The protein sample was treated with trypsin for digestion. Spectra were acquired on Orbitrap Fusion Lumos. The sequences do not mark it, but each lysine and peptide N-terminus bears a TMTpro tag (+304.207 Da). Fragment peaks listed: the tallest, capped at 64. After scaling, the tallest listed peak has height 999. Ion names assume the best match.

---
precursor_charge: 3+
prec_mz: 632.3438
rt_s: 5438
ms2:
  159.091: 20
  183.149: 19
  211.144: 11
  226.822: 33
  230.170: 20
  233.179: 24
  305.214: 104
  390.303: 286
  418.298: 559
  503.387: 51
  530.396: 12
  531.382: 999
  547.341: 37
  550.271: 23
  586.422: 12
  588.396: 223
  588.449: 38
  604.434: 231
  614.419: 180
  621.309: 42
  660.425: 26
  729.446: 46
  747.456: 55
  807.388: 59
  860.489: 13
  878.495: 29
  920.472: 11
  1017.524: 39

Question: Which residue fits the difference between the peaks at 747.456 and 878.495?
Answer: The spacing comes out at 131.039. That corresponds to methionine (M), residue mass 131.040.

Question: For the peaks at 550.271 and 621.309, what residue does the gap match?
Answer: The gap is 71.038, which matches alanine (A), residue mass 71.037.

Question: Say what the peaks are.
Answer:
159.09: imm W
305.21: whole tag
390.30: a1
418.30: b1
547.34: b2
550.27: y5
621.31: y6
660.43: b3
729.45: b4-H2O
747.46: b4
807.39: y7
860.49: b5-H2O
878.50: b5
920.47: y8
1017.52: y9

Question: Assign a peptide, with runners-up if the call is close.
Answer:
1. LELSMPLWANGFGR 0.99

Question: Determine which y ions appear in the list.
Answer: y5, y6, y7, y8 and y9.

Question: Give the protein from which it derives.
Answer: Putative outer membrane protein (Bd3059, Q6MIT9), residues 170 to 183.

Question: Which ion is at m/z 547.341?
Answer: At m/z 547.341 the ion is b2, which denotes the first 2 residues (LE), charge 1+.

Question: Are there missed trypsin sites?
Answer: The peptide contains none.